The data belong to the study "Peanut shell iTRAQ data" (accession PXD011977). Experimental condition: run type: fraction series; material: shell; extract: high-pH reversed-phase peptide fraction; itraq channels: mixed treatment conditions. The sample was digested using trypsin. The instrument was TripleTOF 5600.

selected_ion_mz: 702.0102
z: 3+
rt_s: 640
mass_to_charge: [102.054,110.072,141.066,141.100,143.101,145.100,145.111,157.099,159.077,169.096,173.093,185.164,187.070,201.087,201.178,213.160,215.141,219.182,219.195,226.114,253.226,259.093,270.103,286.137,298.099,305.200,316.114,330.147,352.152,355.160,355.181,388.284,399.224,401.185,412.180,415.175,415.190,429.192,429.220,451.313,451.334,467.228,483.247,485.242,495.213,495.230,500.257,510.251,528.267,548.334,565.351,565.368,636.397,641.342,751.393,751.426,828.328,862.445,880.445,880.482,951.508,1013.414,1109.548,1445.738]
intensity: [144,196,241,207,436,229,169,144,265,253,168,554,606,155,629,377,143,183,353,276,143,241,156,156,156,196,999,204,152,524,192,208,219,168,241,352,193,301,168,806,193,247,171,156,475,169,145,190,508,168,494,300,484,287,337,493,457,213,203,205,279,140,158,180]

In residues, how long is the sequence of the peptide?
Residues: 18.

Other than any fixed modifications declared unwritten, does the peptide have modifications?
Yes. Modification(s): an iTRAQ 8-plex tag on K18.

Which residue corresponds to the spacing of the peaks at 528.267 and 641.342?
gap=113.075; residue=leucine or isoleucine (L/I); residue mass=113.084

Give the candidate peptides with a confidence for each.
- IVGEEIPAGEGTAEDANK[iTRAQ8plex] (near certain, 99%)

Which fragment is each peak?
  316.114 internal-GEE
  451.313 y1+
  185.164 a2+
  355.160 internal-PAGE
  528.267 b5+
  751.426 y4+
  636.397 y3+
  213.160 b2+
  429.192 internal-GEEI
  565.368 y2+
  641.342 b6+
  951.508 y6+
  412.180 internal-PAGEG
  399.224 b4+
  862.445 y5-H2O+
  880.482 y5+
  510.251 b5-H2O+
  1445.738 y12-H2O+
  548.334 y2-NH3+
  286.137 internal-VGE
  298.099 internal-GEE-H2O
  102.054 E immonium

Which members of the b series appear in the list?
b2, b4, b5 and b6.

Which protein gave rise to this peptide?
Hyaluronan/mRNA-binding protein domain-containing protein (Ahy_A09g045974, A0A445BNJ1), residues 205 to 222.